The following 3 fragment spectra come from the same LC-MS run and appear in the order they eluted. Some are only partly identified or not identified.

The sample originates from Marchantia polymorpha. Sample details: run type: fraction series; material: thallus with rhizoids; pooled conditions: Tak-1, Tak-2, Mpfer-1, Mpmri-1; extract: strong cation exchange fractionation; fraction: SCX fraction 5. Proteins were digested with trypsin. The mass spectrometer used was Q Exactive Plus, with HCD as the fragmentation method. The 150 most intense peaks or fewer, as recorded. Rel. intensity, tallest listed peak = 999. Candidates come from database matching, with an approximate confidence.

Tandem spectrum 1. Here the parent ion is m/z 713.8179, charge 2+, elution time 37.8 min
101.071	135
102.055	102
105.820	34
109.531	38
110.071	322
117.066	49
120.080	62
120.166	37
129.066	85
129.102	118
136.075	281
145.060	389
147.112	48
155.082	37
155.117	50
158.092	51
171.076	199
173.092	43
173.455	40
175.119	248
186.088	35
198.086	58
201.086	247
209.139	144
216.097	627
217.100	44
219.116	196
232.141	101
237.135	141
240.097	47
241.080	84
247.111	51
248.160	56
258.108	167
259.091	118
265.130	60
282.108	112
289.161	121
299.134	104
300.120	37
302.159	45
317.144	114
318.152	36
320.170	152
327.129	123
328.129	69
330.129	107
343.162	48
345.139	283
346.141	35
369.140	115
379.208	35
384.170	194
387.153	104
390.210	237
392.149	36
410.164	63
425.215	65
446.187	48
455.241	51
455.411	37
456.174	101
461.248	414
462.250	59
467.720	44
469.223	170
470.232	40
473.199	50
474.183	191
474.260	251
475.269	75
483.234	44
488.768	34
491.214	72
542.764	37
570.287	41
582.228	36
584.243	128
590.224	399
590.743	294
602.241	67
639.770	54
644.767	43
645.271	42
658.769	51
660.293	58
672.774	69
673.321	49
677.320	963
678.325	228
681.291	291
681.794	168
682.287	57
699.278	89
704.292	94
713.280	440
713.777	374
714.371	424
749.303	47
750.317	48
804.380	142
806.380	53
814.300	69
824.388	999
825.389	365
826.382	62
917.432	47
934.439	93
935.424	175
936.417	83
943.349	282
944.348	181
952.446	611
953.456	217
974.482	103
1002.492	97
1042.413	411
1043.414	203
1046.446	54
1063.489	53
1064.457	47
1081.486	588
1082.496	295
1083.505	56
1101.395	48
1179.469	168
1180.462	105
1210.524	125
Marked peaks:
| m/z | ion |
|---|---|
| 101.071 | imm Q |
| 102.055 | imm E |
| 117.066 | a2 |
| 120.080 | imm F |
| 129.066 | GA internal |
| 145.060 | b2 |
| 155.082 | AT-H2O internal |
| 158.092 | y1-NH3 |
| 173.092 | AT internal |
| 175.119 | y1 |
| 198.086 | b3-H2O |
| 201.086 | AE internal |
| 216.097 | b3 |
| 217.100 | b3 13C |
| 240.097 | EQ-H2O internal |
| 241.080 | EE-H2O internal |
| 258.108 | EQ internal |
| 259.091 | EE internal |
| 289.161 | y2 |
| 317.144 | a4 |
| 327.129 | b4-H2O |
| 330.129 | AEE internal |
| 345.139 | b4 |
| 346.141 | b4 13C |
| 369.140 | EEQ-H2O internal |
| 387.153 | EEQ internal |
| 390.210 | y3 |
| 446.187 | a5 |
| 456.174 | b5-H2O |
| 461.248 | y4 |
| 462.250 | y4 13C |
| 467.720 | y8-H2O^2 |
| 474.183 | b5 |
| 602.241 | b6 |
| 660.293 | y6-NH3 |
| 677.320 | y6 |
| 678.325 | y6 13C |
| 749.303 | b7 |
| 806.380 | y7-H2O |
| 824.388 | y7 |
| 825.389 | y7 13C |
| 934.439 | y8-H2O |
| 935.424 | y8-NH3 |
| 952.446 | y8 |
| 953.456 | y8 13C |
| 1064.457 | y9-NH3 |
| 1081.486 | y9 |
| 1082.496 | y9 13C |
| 1083.505 | y9 13C2 |
| 1210.524 | y10 |
ID: SGAEEQFSEATNR as its M+1 isotope [0.99]
Calculated monoisotopic mass: 1424.6168 Da | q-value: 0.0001

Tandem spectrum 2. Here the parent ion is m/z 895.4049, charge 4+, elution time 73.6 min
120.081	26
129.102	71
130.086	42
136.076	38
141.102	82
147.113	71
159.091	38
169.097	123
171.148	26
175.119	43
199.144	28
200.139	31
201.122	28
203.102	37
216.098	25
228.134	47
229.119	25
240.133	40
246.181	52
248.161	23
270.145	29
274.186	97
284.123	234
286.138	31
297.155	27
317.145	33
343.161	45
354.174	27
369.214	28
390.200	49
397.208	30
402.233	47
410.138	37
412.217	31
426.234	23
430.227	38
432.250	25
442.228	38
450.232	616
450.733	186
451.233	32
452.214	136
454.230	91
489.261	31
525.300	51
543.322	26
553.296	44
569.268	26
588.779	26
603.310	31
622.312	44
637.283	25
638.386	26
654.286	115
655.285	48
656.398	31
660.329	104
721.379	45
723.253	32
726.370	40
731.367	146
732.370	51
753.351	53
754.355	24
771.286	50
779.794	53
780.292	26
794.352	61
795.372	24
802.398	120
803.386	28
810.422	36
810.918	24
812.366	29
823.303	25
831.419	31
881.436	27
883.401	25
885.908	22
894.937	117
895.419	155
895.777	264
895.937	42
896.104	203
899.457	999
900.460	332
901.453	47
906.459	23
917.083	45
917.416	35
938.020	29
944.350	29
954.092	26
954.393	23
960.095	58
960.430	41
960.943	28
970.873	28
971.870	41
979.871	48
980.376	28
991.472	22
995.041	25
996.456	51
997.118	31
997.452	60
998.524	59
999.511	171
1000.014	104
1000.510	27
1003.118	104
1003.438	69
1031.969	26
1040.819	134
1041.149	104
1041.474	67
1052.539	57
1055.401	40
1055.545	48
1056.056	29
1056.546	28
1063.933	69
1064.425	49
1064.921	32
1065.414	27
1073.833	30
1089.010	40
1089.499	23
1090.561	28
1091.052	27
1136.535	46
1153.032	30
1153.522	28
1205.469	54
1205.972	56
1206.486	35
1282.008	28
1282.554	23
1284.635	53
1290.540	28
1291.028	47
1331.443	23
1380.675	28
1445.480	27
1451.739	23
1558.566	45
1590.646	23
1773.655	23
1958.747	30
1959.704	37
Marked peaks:
| m/z | ion |
|---|---|
| 129.102 | y1-H2O |
| 130.086 | y1-NH3 |
| 141.102 | AP-CO internal |
| 147.113 | y1 |
| 159.091 | imm W |
| 169.097 | AP internal |
| 200.139 | NL-CO internal |
| 201.122 | LS internal |
| 216.098 | SQ internal |
| 228.134 | NL internal |
| 229.119 | DL internal |
| 240.133 | APA internal |
| 246.181 | y2 |
| 284.123 | PAD internal |
| 286.138 | DLG internal |
| 297.155 | GAPA internal |
| 343.161 | QDV internal |
| 397.208 | PADL internal |
| 450.232 | y9^2 |
| 450.733 | y9^2 13C |
| 451.233 | y9^2 13C2 |
| 452.214 | PAPAD internal |
| 454.230 | PADLG internal |
| 489.261 | y4 |
| 553.296 | PADLGV internal |
| 603.310 | y5 |
| 660.329 | y6 |
| 723.253 | b12^2 |
| 726.370 | y15^2 |
| 731.367 | y7 |
| 732.370 | y7 13C |
| 771.286 | b6 |
| 779.794 | b13^2 |
| 780.292 | b13^2 13C |
| 802.398 | y8 |
| 810.422 | y17^2 |
| 810.918 | y17^2 13C |
| 823.303 | b14^2 |
| 881.436 | y9-H2O |
| 899.457 | y9 |
| 900.460 | y9 13C |
| 944.350 | b17^2 |
| 970.873 | b18-H2O^2 |
| 979.871 | b18^2 |
| 980.376 | b18^2 13C |
| 998.524 | y10 |
| 1055.401 | b20-NH3^2 |
| 1055.545 | y11 |
| 1056.546 | y11 13C |
| 1063.933 | b20^2 |
| 1205.469 | b23^2 |
| 1205.972 | b23^2 13C |
| 1282.008 | b25-NH3^2 |
| 1290.540 | b25^2 |
| 1331.443 | b11 |
| 1445.480 | b12 |
| 1451.739 | y15 |
| 1558.566 | b13 |
| 1773.655 | b15 |
| 1958.747 | b18 |
ID: GHM[Oxidation]WNEDNDSENLSQGGAPAPADLGVPAAGNQDVK as its M+1 isotope [0.80]; GHMW[Oxidation]NEDNDSENLSQGGAPAPADLGVPAAGNQDVK as its M+1 isotope [0.15]

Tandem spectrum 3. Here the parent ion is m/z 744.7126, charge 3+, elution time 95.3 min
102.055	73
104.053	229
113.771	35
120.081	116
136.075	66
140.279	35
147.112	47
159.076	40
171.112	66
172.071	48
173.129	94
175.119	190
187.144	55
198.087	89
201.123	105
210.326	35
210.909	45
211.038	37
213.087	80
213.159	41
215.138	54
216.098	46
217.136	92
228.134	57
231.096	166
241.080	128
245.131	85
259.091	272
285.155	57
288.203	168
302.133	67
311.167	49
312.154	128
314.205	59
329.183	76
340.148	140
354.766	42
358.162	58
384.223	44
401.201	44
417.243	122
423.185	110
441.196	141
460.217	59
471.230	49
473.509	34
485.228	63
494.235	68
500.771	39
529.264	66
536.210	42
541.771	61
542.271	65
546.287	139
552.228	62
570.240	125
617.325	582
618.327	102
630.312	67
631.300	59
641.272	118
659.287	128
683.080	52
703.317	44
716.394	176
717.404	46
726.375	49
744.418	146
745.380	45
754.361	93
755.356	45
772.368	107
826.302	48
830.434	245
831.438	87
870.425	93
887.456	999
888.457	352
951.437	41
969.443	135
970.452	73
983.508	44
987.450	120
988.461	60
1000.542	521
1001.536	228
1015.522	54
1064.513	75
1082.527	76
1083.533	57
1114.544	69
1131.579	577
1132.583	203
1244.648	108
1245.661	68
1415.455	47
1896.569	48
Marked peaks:
| m/z | ion |
|---|---|
| 102.055 | a1 |
| 104.053 | imm M |
| 171.112 | IG internal |
| 172.071 | GN internal |
| 173.129 | VT-CO internal |
| 175.119 | y1 |
| 187.144 | TL-CO internal |
| 198.087 | NT-H2O internal |
| 201.123 | VT internal |
| 215.138 | TL internal |
| 216.098 | NT internal |
| 217.136 | LM-CO internal |
| 228.134 | IN internal |
| 231.096 | a2 |
| 241.080 | b2-H2O |
| 245.131 | LM internal |
| 259.091 | b2 |
| 285.155 | IGN internal |
| 288.203 | y2 |
| 302.133 | TEA internal |
| 329.183 | INT internal |
| 340.148 | b3-H2O |
| 358.162 | b3 |
| 384.223 | IGNV internal |
| 401.201 | VTEA internal |
| 417.243 | y3 |
| 441.196 | b4-H2O |
| 500.771 | y9^2 |
| 529.264 | y4-NH3 |
| 546.287 | y4 |
| 570.240 | b5-H2O |
| 617.325 | y5 |
| 618.327 | y5 13C |
| 641.272 | b6-H2O |
| 659.287 | b6 |
| 716.394 | y6 |
| 717.404 | y6 13C |
| 754.361 | b7-H2O |
| 772.368 | b7 |
| 830.434 | y7 |
| 831.438 | y7 13C |
| 870.425 | y8-NH3 |
| 887.456 | y8 |
| 888.457 | y8 13C |
| 969.443 | b9-H2O |
| 970.452 | b9-H2O 13C |
| 983.508 | y9-NH3 |
| 987.450 | b9 |
| 988.461 | b9 13C |
| 1000.542 | y9 |
| 1001.536 | y9 13C |
| 1082.527 | b10-H2O |
| 1083.533 | b10-H2O 13C |
| 1114.544 | y10-NH3 |
| 1131.579 | y10 |
| 1132.583 | y10 13C |
| 1244.648 | y11 |
| 1245.661 | y11 13C |
ID: EEVTEAINTLMIGNVAEELR as its M+1 isotope [0.99]
Calculated monoisotopic mass: 2230.1151 Da | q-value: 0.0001